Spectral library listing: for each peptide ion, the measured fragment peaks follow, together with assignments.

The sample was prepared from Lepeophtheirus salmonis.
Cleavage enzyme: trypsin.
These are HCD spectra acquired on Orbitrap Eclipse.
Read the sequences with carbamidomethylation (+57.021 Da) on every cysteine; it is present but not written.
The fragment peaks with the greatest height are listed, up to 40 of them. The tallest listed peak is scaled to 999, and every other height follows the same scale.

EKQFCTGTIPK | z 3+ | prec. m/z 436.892
110.071,84
116.016,92
120.080,447 [immonium F]
129.102,343 [y1-H2O]
130.086,76 [y1-NH3]
133.042,152 [immonium C(cam)]
136.075,66
145.097,64
147.112,168 [y1]
153.066,52
175.118,52
181.529,80
218.150,50
222.124,86
226.155,184 [y2-H2O]
235.623,112
240.135,149 [b2-H2O]
242.114,64
244.166,999 [y2]
333.188,55
334.194,76
343.171,49
350.183,140
357.251,63 [y3]
368.193,151 [b3-H2O]
408.226,65
458.298,53 [y4]
482.309,106
487.267,61
498.237,51
515.261,141 [b4-H2O]
515.322,156 [y5]
532.289,121
533.282,52 [b4]
590.352,62
616.368,170 [y6]
633.340,64
650.352,61
699.350,58
776.321,136
Posterior probability: 0.99

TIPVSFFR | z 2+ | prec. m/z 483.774
110.071,14
142.123,16
143.118,14
169.134,341
175.119,41 [y1]
181.552,20
187.144,773 [a2]
197.129,140 [b2-H2O]
211.119,22
215.139,108 [b2]
239.114,14
284.161,25 [internal PVS]
305.161,23 [y2-NH3]
322.188,21 [y2]
367.704,45 [y6-H2O 2+]
376.709,433 [y6 2+]
413.219,11
431.227,13 [internal PVSF]
469.257,44 [y3]
539.265,18 [y4-NH3]
556.289,750 [y4]
655.357,296 [y5]
734.400,18 [y6-H2O]
735.384,44 [y6-NH3]
752.408,999 [y6]
Posterior probability: 0.99